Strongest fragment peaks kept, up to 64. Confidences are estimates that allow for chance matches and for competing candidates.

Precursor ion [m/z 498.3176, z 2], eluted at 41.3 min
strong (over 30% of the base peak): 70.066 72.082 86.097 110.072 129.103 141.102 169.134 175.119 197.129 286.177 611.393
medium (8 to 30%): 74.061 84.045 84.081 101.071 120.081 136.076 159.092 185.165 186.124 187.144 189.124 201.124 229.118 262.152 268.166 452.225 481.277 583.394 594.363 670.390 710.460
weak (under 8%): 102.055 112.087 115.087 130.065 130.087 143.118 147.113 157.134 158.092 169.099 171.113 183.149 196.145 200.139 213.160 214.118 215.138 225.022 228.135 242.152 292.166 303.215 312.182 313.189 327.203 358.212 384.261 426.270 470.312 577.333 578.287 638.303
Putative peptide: (cam)-KVVNIVPVA, 75%; alternatively K(cam)VVNIVPVA, 10%
Localization is not certain.
Protein: Large ribosomal subunit protein bL27 (rpmA, A0ABY6I7Z9) | Species: Streptomyces peucetius
Fragment matches for the leading candidate: 86.10 (immonium L/I), 70.07 (immonium P), 72.08 (immonium V), 286.18 (y3), 611.39 (b5), 84.08 (immonium K-NH3), 710.46 (b6), 186.12 (b1), 189.12 (y2), 481.28 (b4-NH3), 268.17 (b2-NH3), 583.39 (a5), 594.36 (b5-NH3), 384.26 (b3), 327.20 (int. VNI), 313.19 (int. VVN), 171.11 (y2-H2O), 426.27 (int. VVNI)

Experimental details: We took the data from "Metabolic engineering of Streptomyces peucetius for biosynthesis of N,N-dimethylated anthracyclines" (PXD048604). The sample was obtained from Streptomyces peucetius subsp. caesius. The peptides come from proteins digested with trypsin. The instrument in this experiment was Q Exactive HF; ions were fragmented by HCD.